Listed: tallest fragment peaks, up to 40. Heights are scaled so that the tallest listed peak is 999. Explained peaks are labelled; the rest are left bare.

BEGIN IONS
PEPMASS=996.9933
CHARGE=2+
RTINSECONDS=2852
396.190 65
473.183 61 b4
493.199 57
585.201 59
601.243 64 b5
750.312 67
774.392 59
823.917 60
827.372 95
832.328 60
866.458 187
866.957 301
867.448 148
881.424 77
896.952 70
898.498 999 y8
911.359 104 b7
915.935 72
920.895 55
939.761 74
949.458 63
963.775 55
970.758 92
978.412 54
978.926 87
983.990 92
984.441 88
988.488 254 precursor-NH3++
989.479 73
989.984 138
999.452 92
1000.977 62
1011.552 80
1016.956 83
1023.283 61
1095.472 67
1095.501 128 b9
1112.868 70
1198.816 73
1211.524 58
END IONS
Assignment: (+57.02)-M(+15.99)NPGQFYALPQSPQTLK - very weak, 15%; alternatively (+57.02)-MNP(+15.99)GQFYALPQSPQTLK - very weak, 10%
Same sequence; the site is what is uncertain.
Neutral mass: 1991.972 Da

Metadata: Enzyme used for proteolysis: trypsin. Instrument: timsTOF Pro.